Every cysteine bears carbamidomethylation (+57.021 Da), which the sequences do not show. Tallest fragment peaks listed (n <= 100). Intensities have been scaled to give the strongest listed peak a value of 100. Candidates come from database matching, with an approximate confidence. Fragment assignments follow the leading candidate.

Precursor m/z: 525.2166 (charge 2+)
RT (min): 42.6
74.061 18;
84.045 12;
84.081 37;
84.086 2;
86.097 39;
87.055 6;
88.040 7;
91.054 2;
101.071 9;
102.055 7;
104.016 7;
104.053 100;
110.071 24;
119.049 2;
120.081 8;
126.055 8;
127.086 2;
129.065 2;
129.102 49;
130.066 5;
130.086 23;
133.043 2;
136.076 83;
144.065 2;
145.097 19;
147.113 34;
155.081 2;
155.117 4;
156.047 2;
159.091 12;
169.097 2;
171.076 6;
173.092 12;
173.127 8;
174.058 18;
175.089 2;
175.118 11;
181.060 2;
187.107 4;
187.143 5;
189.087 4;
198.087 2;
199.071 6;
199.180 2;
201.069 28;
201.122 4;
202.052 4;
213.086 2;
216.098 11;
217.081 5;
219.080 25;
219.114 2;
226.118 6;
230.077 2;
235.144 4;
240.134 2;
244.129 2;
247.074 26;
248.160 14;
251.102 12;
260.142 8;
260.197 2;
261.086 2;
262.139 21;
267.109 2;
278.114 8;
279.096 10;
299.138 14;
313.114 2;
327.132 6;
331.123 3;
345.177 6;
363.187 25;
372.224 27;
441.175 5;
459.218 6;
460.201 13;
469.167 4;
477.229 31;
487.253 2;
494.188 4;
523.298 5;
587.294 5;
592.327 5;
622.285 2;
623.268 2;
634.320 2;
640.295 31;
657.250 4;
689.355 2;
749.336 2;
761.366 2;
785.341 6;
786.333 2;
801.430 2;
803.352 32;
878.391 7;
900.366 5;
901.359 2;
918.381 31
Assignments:
74.061 → immonium T
84.081 → immonium K-NH3
87.055 → immonium N
88.040 → immonium D
104.053 → immonium M
129.102 → y1-H2O
130.086 → y1-NH3
136.076 → immonium Y
147.113 → y1
189.087 → internal-TD-CO
198.087 → internal-NT-H2O
199.071 → internal-TD-H2O
216.098 → internal-NT
217.081 → internal-TD
219.080 → a2
244.129 → y2-H2O
247.074 → b2
251.102 → internal-DY-CO
262.139 → y2
278.114 → internal-YN
279.096 → internal-DY
299.138 → internal-YY-CO
313.114 → internal-NTD-H2O
327.132 → internal-YY
331.123 → internal-NTD
345.177 → y3-H2O
363.187 → y3
441.175 → internal-YYN
459.218 → y4-H2O
460.201 → y4-NH3
477.229 → y4
494.188 → internal-YNTD
622.285 → y5-H2O
623.268 → y5-NH3
640.295 → y5
785.341 → y6-H2O
786.333 → y6-NH3
803.352 → y6
900.366 → y7-H2O
901.359 → y7-NH3
918.381 → y7
Putative peptide: MDYYNTDK, very high
Calculated monoisotopic mass: 1048.4172 Da
Precursor error: +1.4 ppm
Intensity explained: 64%
Cleavages seen: 7 of 7
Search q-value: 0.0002
From protein: Calcium-transporting ATPase (MEDL_15217, A0A8S3R0W7)
Location: 360-367
Measured neutral mass: 1048.419 Da

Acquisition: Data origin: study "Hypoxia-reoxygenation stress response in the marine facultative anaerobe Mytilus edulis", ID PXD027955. This sample is of Mytilus edulis origin. Recorded for this sample: material: digestive gland mitochondria; extract: phosphoprotein enrichment; treatment: normoxic control. The digest was prepared with trypsin. Spectrometer: Q Exactive.